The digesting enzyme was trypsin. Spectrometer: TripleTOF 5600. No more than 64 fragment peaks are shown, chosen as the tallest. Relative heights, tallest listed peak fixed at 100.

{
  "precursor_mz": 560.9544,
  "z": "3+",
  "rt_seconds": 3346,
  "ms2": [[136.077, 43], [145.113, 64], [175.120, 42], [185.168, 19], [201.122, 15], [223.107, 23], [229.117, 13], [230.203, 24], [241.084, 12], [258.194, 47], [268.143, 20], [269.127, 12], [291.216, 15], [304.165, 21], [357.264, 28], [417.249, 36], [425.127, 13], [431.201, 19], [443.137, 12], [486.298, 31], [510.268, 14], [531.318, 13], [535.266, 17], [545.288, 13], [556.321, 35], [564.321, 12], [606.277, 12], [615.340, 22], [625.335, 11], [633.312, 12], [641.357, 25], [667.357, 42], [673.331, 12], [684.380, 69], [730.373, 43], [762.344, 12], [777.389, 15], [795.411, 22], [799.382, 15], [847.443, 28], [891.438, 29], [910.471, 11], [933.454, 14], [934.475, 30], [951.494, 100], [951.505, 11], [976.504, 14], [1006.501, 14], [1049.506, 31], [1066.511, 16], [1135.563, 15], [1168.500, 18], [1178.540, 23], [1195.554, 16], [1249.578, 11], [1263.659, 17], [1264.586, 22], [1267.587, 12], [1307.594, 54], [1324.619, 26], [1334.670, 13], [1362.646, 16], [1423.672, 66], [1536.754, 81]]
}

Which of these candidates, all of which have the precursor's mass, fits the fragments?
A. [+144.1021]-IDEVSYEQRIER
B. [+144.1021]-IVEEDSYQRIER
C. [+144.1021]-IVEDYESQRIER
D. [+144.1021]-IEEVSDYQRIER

B, sequence [+144.1021]-IVEEDSYQRIER. b and y ions matched: 5 for A, 13 for B, 9 for C and 7 for D.

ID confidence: very high
Interpreted peaks:
684.38  y5-NH3
1423.67  y11
1307.59  y10-NH3
258.19  b1
730.37  b5
136.08  imm. Y
175.12  y1
417.25  y3
556.32  y4-NH3
486.30  b3
1049.51  y8-NH3
934.48  y7-NH3
847.44  y6-NH3
357.26  b2
1324.62  y10
230.20  a1
1178.54  y9-NH3
615.34  b4
304.17  y2
535.27  int SYQR
1066.51  y8
1195.55  y9
799.38  b6-H2O
229.12  int VE
951.51  y7